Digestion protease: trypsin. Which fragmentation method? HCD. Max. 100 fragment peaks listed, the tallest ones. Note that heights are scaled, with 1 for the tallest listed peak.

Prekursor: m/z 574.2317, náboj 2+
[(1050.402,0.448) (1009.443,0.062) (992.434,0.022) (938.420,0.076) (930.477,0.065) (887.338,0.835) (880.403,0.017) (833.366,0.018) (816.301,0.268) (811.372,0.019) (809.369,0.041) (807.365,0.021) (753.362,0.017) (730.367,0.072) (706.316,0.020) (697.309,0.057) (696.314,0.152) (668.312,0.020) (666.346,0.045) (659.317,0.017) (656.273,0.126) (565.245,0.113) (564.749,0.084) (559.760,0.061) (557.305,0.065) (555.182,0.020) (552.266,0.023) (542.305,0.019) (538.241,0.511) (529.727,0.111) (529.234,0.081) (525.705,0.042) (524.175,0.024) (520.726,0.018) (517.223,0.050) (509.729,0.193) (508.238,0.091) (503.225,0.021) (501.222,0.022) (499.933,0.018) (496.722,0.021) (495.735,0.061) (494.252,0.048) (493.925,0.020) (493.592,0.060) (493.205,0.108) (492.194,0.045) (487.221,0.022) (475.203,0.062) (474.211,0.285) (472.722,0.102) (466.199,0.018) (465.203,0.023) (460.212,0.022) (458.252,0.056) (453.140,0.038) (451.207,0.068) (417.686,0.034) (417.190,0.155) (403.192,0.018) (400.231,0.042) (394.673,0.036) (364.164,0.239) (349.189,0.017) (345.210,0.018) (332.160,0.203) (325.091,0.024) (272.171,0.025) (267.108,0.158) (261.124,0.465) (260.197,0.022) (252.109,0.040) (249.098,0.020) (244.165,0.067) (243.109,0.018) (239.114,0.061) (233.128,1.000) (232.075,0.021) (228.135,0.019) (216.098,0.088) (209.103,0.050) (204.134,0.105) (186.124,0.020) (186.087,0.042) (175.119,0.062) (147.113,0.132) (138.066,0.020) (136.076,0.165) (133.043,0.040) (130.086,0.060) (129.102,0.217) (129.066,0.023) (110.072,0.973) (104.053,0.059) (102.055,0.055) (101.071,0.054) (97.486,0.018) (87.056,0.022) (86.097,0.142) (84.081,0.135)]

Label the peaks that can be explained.
| m/z | ion |
|---|---|
| 84.081 | immonium K-NH3 |
| 102.055 | immonium E |
| 129.102 | y1-H2O |
| 130.086 | y1-NH3 |
| 133.043 | immonium C(cam) |
| 136.076 | immonium Y |
| 147.113 | y1 |
| 186.124 | y2-H2O |
| 204.134 | y2 |
| 232.075 | int. AC[Carbamidomethyl] |
| 233.128 | a2 |
| 261.124 | b2 |
| 332.160 | b3 |
| 364.164 | y3 |
| 453.140 | int. C[Carbamidomethyl]YE |
| 492.194 | b4 |
| 493.205 | y4 |
| 525.705 | y8++ |
| 656.273 | y5 |
| 816.301 | y6 |
| 887.338 | y7 |
| 1050.402 | y8 |

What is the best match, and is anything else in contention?
- PYAC[Carbamidomethyl]YEC[Carbamidomethyl]GK: high

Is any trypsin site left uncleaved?
None.

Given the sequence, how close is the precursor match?
The deviation from the calculated m/z of 574.2310 is +1.2 ppm.